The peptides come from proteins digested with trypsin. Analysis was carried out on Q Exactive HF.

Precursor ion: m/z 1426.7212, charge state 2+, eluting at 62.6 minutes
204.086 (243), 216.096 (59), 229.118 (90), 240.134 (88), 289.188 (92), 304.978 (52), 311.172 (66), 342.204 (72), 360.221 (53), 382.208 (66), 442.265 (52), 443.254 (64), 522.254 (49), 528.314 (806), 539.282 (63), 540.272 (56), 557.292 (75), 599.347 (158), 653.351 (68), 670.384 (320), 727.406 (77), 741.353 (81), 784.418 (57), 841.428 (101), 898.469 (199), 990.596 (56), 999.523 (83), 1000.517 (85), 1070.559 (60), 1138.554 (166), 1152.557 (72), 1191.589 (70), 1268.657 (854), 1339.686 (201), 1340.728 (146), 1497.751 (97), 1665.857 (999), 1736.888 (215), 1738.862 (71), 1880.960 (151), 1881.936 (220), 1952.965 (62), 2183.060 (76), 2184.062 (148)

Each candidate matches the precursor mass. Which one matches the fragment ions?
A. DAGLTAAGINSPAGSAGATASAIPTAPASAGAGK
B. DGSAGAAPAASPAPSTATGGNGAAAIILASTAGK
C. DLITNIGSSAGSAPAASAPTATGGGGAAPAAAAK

DLITNIGSSAGSAPAASAPTATGGGGAAPAAAAK (C). The counts of b and y ions that match are 1 for A, 0 for B and 21 for C.

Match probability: 99%
Matched peaks:
| m/z | ion |
|---|---|
| 216.10 | int TN |
| 229.12 | b2 |
| 240.13 | int APA |
| 289.19 | y3 |
| 311.17 | int APAA |
| 342.20 | b3 |
| 360.22 | y4 |
| 382.21 | int PAAAA |
| 442.27 | int LITN |
| 443.25 | b4 |
| 528.31 | y6 |
| 539.28 | b5-H2O |
| 540.27 | b5-NH3 |
| 557.29 | b5 |
| 599.35 | y7 |
| 653.35 | b6-NH3 |
| 670.38 | b6 |
| 727.41 | b7 |
| 784.42 | y10 |
| 898.47 | y12 |
| 999.52 | y13 |
| 1070.56 | y14 |
| 1268.66 | y16 |
| 1339.69 | y17 |
| 1497.75 | y19 |
| 1665.86 | y21 |
| 1736.89 | y22 |
| 1880.96 | y24 |
| 2183.06 | b26 |
| 2184.06 | b26 M+1 |